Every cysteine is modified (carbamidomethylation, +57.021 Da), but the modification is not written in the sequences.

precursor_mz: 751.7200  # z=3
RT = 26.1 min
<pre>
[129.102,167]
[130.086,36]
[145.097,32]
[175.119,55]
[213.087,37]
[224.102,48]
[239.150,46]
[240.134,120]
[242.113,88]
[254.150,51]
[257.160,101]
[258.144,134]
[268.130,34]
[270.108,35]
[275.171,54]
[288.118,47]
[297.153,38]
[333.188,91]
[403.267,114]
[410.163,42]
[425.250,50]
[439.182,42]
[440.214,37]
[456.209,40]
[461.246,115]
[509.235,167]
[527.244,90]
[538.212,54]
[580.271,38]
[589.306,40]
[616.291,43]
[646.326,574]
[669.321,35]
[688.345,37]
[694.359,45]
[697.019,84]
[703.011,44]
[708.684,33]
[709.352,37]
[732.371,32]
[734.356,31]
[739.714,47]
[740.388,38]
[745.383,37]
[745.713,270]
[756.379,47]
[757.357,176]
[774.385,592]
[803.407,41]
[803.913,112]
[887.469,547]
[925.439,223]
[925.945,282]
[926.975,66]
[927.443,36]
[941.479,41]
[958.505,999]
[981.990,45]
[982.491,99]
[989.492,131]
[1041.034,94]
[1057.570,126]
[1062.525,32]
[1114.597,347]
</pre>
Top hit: HEKVQ(+0.98)KASTEGVAIQGQQGTR
Confidence: likely
Close rivals: HEKVQKASTEGVAIQGQQGTR with an M+1 precursor - unlikely
Deamidation and a 13C precursor both add about 1 Da.
Source protein: Nuclear pore complex protein Nup205 (NUP205, Q92621)
Position in protein: 64-84
Fragment matches under the best match: y1 at 175.119 | y3 at 333.188 | y4 at 461.246 | y5 at 589.306 | y6 at 646.326 | y7 at 774.385 | y8 at 887.469 | y9 at 958.505 | y10 at 1057.570 | y11 at 1114.597 | b14^2 at 740.388 | y7-18 at 756.379 | y7-17 at 757.357 | y9-17 at 941.479 | precursor-18^3 at 745.713 | int EK-18 at 240.134 | int EK at 258.144 | int TEG-18 at 270.108 | int TEG at 288.118

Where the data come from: Sample organism: Homo sapiens. The technique used to fragment the peptides was HCD.